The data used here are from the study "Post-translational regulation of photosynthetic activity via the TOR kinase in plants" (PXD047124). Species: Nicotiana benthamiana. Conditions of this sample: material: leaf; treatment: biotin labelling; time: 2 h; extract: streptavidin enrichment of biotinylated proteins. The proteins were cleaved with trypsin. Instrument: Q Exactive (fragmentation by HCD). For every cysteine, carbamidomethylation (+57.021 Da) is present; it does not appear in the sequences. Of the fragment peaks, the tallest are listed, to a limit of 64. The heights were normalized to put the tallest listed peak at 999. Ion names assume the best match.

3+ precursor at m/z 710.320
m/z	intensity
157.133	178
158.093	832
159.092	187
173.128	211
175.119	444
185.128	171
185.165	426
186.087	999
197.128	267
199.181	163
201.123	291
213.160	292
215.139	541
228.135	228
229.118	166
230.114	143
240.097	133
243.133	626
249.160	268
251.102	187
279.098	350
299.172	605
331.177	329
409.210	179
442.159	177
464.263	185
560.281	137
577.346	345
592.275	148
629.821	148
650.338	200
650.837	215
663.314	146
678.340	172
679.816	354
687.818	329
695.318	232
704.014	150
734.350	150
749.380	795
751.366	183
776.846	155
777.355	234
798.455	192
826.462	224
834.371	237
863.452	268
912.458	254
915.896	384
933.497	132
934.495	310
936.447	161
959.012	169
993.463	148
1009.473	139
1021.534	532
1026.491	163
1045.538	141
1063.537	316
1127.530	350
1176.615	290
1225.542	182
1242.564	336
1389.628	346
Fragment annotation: y3 409.210; y6 749.380; y7 912.458; y8 1026.491; y9 1127.530; y10 1242.564; y11 1389.628; y11++ 695.318; y12++ 776.846; y13++ 834.371; y14++ 915.896; b2 186.087; b3 299.172; y8-NH3 1009.473; y10-NH3 1225.542; a2 158.093; YDY internal 442.159
Candidates, best first: {"NAIYDYFDTNYPDKFDK": "firm"}
Monoisotopic mass: 2127.9426 Da; Explained intensity: 35%; Bond coverage: 11 of 16; Order not shown by the fragments: N1-A2, P12-K14, F15-K17